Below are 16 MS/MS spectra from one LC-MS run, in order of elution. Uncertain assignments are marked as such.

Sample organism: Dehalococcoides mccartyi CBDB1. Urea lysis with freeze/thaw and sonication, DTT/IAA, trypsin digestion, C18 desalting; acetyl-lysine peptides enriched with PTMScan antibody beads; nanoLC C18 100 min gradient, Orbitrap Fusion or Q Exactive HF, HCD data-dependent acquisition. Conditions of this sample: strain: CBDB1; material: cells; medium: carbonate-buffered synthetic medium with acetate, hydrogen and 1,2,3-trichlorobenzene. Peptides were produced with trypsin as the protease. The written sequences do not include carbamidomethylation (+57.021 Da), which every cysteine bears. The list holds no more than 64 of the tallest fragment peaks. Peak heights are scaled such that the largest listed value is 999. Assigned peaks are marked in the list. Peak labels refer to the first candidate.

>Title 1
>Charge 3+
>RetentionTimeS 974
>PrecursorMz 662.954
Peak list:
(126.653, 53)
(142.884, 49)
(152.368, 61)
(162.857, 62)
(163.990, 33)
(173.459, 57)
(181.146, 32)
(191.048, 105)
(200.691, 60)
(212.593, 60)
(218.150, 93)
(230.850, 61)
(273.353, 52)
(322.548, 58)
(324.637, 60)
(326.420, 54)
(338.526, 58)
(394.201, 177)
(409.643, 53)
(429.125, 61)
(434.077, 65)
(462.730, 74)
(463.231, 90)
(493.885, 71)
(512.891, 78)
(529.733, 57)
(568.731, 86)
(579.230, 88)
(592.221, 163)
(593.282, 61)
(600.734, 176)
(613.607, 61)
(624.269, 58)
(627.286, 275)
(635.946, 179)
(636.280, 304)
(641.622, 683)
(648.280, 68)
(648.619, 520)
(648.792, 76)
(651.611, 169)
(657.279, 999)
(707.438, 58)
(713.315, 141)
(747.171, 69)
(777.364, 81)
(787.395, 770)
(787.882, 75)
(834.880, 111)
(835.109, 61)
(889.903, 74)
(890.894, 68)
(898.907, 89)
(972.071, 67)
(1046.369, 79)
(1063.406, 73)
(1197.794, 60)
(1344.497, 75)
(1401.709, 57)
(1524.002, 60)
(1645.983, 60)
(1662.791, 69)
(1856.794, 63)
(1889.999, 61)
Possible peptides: not identified

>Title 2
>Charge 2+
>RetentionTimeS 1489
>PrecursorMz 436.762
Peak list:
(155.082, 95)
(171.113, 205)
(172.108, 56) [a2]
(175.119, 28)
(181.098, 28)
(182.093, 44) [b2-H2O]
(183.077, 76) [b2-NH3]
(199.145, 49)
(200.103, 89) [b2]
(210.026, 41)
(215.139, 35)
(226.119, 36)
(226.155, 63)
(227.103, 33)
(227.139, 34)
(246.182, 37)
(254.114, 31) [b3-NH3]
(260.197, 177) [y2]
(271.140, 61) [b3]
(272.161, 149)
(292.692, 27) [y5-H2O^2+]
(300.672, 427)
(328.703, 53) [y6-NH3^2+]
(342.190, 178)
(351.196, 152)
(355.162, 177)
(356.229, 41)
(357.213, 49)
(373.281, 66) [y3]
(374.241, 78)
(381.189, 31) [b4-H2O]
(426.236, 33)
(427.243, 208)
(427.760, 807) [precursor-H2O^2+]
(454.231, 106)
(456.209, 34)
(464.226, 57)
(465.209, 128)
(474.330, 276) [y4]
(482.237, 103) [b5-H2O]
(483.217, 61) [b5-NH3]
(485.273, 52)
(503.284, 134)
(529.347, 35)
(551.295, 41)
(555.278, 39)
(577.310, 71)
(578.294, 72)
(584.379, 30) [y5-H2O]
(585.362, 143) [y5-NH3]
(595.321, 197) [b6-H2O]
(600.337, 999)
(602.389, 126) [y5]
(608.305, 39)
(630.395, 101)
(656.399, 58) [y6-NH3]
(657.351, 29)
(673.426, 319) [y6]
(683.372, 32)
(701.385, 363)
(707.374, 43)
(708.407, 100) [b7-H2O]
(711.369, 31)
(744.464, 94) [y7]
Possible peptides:
* QAAQTLIK - strong, 90%
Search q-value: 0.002; Species: Dehalococcoides mccartyi

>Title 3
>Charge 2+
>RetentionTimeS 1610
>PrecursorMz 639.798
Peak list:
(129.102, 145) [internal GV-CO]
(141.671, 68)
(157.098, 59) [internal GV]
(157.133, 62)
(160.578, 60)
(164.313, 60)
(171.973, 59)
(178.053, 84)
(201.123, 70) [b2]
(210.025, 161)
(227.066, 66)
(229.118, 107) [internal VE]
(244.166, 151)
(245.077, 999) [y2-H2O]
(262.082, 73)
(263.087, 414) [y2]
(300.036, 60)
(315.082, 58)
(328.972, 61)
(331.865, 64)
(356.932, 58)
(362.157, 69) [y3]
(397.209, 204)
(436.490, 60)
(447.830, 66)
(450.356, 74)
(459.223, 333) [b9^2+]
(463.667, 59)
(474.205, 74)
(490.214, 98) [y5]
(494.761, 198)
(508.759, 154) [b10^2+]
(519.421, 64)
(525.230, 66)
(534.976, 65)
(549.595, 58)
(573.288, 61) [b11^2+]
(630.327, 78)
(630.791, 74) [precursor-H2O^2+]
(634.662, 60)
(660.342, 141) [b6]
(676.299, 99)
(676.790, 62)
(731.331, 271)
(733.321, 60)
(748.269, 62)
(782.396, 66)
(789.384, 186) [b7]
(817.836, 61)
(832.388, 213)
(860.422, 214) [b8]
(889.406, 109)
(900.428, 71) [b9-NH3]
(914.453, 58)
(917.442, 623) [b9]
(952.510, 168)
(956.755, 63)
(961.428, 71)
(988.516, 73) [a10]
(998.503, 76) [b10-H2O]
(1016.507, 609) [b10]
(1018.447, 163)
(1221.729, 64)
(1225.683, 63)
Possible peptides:
* LSKMEAEAGVED - weak, 50%
* LAKM[+15.9949]EAEAGVED - weak, 40%

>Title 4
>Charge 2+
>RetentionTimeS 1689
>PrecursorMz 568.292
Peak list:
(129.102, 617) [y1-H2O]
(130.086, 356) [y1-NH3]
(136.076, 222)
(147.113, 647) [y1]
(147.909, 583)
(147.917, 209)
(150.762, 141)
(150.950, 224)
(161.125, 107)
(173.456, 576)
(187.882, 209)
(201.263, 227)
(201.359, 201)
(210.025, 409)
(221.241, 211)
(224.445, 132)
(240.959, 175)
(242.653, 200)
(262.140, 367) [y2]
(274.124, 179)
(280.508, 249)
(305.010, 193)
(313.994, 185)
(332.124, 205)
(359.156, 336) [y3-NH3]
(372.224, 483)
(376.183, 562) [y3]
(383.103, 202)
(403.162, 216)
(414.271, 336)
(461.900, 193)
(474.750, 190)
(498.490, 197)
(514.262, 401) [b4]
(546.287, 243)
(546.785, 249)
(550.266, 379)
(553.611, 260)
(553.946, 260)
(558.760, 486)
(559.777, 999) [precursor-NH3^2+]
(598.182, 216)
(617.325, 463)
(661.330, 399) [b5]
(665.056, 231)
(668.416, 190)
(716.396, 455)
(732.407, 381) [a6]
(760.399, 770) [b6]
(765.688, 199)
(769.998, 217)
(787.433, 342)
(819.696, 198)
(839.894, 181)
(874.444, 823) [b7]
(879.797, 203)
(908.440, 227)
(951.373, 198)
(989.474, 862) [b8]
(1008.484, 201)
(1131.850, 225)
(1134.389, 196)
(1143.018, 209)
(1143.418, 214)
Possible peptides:
* RVEEFVNDK - strong, 90%
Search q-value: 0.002; Species: Dehalococcoides mccartyi

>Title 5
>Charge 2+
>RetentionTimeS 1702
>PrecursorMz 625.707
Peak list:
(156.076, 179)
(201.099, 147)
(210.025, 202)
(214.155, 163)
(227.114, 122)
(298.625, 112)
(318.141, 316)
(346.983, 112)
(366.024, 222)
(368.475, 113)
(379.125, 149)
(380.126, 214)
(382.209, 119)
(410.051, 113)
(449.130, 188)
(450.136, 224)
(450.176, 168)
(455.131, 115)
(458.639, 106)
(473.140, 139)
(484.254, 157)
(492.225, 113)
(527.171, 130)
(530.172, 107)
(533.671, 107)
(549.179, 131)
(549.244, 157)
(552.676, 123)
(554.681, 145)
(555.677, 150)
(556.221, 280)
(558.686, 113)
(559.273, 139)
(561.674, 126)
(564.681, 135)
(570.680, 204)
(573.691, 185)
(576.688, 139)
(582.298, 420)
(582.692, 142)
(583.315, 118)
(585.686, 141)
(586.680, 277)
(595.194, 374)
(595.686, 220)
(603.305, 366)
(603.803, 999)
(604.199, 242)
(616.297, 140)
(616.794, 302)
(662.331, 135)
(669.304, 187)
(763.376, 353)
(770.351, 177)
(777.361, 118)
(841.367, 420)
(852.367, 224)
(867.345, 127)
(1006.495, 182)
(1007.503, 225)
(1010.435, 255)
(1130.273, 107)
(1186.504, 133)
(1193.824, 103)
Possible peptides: none found

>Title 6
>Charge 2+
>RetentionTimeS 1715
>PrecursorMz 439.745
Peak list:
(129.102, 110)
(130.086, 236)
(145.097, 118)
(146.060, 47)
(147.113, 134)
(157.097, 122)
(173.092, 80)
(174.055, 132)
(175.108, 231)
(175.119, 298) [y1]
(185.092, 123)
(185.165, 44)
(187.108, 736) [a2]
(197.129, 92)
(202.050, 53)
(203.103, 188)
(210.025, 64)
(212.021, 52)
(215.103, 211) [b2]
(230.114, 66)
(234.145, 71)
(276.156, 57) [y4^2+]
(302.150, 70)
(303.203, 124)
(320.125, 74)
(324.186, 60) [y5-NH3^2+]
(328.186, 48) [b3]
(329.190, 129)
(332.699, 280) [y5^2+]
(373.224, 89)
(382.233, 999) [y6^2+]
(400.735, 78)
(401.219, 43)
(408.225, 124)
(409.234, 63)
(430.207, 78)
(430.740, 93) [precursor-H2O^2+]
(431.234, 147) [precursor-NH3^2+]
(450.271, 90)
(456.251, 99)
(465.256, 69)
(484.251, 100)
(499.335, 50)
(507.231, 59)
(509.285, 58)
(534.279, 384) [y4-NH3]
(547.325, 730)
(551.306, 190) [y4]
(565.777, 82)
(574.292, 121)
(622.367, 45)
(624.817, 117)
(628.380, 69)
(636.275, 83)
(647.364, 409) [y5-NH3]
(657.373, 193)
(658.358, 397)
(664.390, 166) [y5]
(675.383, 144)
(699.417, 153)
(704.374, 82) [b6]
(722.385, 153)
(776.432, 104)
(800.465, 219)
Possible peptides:
* DVLGYRR - weak, 45%

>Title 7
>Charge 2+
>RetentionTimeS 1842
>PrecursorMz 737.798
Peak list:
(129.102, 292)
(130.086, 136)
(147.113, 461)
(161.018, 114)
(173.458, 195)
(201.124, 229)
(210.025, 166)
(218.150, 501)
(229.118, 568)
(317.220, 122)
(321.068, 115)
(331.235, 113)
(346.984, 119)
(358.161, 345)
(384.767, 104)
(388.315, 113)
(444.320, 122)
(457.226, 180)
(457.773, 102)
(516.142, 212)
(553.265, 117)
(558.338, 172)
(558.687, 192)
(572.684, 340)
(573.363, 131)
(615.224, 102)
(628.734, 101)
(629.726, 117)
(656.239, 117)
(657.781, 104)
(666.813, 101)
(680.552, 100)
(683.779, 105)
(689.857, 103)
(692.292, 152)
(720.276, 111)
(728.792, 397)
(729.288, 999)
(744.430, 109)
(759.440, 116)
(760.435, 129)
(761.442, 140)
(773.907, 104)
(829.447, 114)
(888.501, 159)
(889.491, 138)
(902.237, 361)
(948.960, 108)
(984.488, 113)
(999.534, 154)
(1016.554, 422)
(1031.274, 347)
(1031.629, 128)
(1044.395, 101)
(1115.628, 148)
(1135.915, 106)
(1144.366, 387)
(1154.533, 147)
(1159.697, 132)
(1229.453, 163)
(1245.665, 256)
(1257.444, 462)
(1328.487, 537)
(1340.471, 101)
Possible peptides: no peptide assigned

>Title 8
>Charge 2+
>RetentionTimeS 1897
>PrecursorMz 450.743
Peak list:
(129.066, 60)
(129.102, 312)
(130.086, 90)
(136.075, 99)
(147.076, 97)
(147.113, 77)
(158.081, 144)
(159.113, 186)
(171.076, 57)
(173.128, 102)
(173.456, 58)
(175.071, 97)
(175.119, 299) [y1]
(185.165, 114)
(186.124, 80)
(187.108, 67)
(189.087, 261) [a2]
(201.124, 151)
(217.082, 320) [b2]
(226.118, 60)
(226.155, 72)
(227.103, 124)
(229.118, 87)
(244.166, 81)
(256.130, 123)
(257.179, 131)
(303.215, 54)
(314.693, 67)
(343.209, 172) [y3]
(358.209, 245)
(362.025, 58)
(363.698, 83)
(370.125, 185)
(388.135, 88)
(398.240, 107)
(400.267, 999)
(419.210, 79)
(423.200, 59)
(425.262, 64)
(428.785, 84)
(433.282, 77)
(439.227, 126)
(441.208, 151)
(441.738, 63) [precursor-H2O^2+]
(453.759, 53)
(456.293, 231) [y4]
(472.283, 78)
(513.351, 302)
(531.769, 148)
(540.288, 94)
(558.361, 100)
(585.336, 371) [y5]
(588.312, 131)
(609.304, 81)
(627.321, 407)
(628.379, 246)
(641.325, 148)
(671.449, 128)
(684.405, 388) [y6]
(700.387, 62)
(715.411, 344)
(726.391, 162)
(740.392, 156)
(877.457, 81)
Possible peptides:
* SEVELPAR - strong, 90%
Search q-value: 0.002; Species: Dehalococcoides mccartyi

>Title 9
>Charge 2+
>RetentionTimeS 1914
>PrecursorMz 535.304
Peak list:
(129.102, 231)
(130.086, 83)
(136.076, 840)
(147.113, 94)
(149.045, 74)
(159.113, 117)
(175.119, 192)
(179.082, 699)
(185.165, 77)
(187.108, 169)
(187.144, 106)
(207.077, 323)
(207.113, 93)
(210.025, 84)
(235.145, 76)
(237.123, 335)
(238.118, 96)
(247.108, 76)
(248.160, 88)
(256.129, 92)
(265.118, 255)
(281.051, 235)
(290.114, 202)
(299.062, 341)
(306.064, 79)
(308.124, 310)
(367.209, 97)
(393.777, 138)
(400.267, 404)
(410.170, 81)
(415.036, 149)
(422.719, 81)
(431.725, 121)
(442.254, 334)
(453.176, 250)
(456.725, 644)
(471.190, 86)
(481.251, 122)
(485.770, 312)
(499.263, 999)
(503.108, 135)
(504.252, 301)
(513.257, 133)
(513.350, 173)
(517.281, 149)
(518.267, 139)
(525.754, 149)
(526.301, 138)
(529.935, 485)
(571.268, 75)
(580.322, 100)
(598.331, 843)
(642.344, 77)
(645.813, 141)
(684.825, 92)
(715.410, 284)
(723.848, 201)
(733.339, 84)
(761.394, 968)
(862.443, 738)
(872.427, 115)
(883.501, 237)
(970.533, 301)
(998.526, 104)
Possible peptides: not identified

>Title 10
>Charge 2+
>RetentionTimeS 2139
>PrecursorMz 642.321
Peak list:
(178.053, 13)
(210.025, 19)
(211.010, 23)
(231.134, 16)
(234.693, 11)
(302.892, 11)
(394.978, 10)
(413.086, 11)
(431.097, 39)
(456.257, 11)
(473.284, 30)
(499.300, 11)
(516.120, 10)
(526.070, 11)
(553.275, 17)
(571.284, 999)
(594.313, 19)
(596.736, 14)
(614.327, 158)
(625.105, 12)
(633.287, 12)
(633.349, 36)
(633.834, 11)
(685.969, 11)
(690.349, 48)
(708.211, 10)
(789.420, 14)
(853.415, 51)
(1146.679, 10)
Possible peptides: unknown

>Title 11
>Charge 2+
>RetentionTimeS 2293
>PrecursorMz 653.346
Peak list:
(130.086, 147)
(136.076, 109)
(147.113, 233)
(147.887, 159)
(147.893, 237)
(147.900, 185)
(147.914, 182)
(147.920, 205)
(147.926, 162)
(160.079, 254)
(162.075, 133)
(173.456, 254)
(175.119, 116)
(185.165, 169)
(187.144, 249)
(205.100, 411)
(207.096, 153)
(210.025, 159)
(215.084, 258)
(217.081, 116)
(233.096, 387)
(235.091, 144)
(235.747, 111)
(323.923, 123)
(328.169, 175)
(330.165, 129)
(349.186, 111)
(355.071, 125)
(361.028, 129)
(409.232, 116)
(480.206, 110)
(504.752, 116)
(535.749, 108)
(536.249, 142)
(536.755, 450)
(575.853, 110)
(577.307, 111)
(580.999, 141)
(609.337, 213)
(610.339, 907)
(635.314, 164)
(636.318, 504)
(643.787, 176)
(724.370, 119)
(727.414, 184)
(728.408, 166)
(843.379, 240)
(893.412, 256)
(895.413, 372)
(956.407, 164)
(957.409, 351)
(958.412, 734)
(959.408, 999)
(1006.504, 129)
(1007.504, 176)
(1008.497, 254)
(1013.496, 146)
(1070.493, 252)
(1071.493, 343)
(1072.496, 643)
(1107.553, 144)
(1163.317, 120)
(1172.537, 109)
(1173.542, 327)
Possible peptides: unknown

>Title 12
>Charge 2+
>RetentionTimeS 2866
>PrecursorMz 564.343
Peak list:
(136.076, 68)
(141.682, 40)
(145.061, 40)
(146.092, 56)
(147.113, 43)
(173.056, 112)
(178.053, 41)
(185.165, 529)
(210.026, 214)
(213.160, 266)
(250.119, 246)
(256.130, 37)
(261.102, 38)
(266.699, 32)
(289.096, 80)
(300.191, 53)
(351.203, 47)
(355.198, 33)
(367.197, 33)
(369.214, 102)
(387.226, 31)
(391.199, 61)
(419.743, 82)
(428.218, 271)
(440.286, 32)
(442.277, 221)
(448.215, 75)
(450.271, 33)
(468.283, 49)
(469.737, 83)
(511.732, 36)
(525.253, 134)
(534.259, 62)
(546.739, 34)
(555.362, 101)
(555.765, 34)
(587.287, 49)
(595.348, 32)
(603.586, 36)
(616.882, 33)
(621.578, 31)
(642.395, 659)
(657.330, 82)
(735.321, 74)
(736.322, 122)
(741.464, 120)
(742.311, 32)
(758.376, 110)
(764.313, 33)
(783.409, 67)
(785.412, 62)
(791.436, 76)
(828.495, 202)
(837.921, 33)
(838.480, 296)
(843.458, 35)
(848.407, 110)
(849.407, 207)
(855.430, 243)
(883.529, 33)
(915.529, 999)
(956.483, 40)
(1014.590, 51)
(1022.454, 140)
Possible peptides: no reliable match

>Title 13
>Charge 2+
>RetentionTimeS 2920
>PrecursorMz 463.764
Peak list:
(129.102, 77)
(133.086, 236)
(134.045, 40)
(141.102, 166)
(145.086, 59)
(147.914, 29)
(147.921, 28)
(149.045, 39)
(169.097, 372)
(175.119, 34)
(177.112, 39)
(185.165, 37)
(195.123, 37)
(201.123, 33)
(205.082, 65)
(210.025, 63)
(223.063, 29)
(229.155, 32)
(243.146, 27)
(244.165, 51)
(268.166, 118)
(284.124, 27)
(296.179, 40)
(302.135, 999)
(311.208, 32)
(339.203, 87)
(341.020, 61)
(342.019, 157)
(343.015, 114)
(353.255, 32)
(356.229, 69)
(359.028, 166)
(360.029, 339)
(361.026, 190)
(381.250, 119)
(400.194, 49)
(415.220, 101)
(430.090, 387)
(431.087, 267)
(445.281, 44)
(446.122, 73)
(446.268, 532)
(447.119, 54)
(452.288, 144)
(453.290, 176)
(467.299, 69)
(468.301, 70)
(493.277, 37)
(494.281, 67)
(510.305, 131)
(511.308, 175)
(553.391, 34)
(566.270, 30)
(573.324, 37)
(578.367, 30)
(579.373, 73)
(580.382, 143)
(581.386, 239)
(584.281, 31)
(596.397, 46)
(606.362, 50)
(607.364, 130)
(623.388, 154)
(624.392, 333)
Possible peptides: no confident match

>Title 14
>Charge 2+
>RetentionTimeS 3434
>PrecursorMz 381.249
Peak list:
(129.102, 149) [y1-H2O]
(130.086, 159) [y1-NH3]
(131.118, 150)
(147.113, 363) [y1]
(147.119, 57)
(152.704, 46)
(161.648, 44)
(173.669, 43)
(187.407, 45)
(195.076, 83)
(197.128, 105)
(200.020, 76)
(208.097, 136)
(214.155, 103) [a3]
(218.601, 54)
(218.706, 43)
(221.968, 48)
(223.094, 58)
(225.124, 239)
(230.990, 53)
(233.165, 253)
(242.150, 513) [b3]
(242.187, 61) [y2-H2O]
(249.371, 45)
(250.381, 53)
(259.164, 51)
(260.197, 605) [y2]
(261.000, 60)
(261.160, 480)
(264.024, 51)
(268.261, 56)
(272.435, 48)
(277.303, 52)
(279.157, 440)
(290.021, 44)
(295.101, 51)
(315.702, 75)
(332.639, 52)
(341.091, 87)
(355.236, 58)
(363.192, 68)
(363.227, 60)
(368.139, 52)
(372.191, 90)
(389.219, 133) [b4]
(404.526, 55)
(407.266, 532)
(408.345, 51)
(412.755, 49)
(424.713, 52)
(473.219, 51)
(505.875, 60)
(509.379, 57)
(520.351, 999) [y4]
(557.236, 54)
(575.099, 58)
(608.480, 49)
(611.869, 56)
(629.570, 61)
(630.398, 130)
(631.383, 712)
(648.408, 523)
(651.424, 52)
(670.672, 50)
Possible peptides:
* GIAFLLK - weak, 40%
* IGAFLLK - very weak, 20%

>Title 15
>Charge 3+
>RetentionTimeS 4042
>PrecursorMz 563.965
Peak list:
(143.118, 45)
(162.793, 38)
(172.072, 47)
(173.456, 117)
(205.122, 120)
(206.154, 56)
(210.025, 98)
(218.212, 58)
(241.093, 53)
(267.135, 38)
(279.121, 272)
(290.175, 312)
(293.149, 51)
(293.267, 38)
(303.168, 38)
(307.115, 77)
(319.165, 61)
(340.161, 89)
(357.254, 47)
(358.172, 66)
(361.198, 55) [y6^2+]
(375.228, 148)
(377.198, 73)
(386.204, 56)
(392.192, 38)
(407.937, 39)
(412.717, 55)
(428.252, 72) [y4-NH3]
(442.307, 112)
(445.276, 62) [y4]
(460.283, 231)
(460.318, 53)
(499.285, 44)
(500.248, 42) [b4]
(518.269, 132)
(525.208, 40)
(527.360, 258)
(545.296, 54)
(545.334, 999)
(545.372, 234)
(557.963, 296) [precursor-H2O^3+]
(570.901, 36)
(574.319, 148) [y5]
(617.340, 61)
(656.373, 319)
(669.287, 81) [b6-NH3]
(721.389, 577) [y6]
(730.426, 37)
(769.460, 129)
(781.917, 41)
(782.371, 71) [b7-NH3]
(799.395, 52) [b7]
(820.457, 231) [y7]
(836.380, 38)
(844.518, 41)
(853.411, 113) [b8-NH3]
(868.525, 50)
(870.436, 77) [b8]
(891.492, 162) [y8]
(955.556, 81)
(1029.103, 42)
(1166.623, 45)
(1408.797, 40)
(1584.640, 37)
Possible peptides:
* QENKEGLAVFEQGLK - strong, 90%
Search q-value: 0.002; Species: Dehalococcoides mccartyi

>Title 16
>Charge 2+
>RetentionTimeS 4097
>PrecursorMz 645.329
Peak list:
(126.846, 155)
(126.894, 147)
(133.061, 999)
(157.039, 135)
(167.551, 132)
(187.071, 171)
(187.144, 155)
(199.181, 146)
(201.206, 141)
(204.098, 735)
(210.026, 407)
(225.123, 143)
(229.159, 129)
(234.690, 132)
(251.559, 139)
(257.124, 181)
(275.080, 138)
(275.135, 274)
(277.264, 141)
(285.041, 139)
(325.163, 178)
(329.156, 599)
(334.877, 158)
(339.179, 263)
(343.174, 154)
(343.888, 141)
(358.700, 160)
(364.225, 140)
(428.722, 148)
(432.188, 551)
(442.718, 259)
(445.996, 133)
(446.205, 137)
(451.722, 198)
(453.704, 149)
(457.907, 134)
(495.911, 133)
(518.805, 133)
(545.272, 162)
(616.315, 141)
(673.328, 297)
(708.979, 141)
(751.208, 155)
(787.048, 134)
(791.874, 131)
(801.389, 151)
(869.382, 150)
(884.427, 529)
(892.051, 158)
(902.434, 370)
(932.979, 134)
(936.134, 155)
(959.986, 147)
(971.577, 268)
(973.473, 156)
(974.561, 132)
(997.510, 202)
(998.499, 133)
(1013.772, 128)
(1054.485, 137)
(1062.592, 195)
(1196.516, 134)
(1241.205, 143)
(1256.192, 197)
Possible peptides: none found